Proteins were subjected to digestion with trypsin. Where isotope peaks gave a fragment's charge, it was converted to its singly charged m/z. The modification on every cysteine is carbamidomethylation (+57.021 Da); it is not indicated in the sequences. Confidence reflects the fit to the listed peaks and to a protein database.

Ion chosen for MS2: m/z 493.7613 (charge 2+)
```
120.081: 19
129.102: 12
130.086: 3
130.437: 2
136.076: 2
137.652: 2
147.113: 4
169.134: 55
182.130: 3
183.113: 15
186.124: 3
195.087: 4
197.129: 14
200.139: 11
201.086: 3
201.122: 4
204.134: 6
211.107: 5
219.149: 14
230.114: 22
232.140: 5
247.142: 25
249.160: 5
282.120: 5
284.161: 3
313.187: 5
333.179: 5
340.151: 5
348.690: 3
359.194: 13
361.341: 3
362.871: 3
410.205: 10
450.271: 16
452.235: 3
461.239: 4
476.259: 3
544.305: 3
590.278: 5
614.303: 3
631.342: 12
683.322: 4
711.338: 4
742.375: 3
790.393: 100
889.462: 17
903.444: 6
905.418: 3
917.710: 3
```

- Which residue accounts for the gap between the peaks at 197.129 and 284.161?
  The match is serine (S): gap 87.032, residue mass 87.032.

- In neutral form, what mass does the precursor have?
  985.508 Da, found by subtracting 1.00728 from the m/z and multiplying the difference by 2.

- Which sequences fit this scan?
  PVSLEQGEK [95%]

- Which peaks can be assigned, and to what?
    790.393 y7
  169.134 a2
  889.462 y8
  183.113 internal SL-H2O
  197.129 b2
  129.102 y1-H2O
  590.278 y5
  333.179 y3
  461.239 y4
  147.113 y1
  201.122 internal SL
  284.161 b3
  130.086 y1-NH3

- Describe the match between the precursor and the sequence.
  0.0 ppm, based on a calculated m/z of 493.7613.